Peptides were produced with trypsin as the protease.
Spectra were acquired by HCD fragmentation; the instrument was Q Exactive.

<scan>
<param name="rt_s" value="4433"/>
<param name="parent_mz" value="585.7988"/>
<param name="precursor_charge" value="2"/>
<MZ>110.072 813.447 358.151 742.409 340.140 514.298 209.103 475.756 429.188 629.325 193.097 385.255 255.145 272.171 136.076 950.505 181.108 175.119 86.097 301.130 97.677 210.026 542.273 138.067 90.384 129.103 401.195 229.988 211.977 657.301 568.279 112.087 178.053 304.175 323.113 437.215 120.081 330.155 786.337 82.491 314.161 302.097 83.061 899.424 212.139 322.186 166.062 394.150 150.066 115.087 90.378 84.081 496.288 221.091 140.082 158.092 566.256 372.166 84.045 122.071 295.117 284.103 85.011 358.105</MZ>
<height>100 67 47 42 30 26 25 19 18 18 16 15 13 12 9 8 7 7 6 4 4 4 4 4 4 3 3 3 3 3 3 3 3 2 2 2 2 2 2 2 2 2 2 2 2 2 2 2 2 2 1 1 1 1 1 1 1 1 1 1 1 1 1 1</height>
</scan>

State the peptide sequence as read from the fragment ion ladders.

The precursor's neutral mass is 1169.583 Da, given m/z 585.7988 and charge 2+.

Reading the y ions from the C-terminus, with water plus a proton (19.018) as the start:
y1 175.119: +156.101 = R
y2 272.171: +97.052 = P
y3 385.255: +113.084 = L/I
y4 514.298: +129.043 = E
y5 629.325: +115.027 = D
y6 742.409: +113.084 = L/I
y7 813.447: +71.038 = A
y8 950.505: +137.058 = H
Delta (MH+ - last y): 220.09 = a gap consistent with G + Y

Reading the b ions from the N-terminus, with a proton (1.007) as the start:
b2 221.091: +220.084 = a gap consistent with G + Y
b3 358.151: +137.060 = H
b4 429.188: +71.037 = A
b5 542.273: +113.085 = L/I
b6 657.301: +115.028 = D
b7 786.337: +129.036 = E
b8 899.424: +113.087 = L/I
Last b ion to MH+ minus water: 253.16 = a gap consistent with P + R

From these steps alone: [220.084 Da]HALDELPR. Mass does not tell L from I, so L stands for either.

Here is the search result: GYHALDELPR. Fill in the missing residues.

- GY: calculated 220.085, observed 220.084
Whole peptide: calculated 1169.583 Da, measured 1169.583.

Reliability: very strong, 99%
Peak labels: 84.05 (E-18 immonium) | 86.10 (L/I immonium) | 110.07 (H immonium) | 112.09 (R-17 immonium) | 136.08 (Y immonium) | 158.09 (y1-17) | 175.12 (y1) | 181.11 (HA-28 internal) | 193.10 (a2) | 209.10 (HA internal) | 221.09 (b2) | 255.15 (y2-17) | 272.17 (y2) | 301.13 (YH internal) | 322.19 (HAL internal) | 330.16 (a3) | 340.14 (b3-18) | 358.15 (b3) | 372.17 (YHA internal) | 385.26 (y3) | 401.20 (a4) | 429.19 (b4) | 437.22 (HALD internal) | 475.76 (y8^2) | 496.29 (y4-18) | 514.30 (y4) | 542.27 (b5) | 629.33 (y5) | 657.30 (b6) | 742.41 (y6) | 786.34 (b7) | 813.45 (y7) | 899.42 (b8) | 950.51 (y8)